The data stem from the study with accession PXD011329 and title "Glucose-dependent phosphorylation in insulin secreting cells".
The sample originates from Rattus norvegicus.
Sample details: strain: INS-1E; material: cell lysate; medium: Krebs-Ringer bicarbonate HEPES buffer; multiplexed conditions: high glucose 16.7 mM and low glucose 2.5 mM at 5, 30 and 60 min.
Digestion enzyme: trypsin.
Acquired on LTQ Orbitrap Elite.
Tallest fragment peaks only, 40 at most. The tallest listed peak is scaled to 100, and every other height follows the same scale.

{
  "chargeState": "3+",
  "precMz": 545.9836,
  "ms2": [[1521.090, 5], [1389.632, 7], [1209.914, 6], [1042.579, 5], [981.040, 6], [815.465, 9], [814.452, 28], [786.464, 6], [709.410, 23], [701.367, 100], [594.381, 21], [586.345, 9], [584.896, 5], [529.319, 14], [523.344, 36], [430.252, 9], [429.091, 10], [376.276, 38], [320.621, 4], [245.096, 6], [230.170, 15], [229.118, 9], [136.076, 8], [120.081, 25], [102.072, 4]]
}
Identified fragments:
imm(F) 120.081
internal DL 229.118
tag ion 230.170
y1 376.276
b2 430.252
y2 523.344
b3 529.319
b4 586.345
y3 594.381
b5 701.367
y4 709.410
b6 814.452
Possible sequences:
  (+229.16)-EAVGDLLDAFK(+229.16) (0.99)
PTMs: a TMT 6/10/11-plex tag on the N-terminus and a TMT 6/10/11-plex tag on K11
Chemical formula: C69[13C]8H124N14[15N]2O22
Precursor error: +0.3 ppm
Intensity explained: 80%
Stretches of unproven order: E1-A2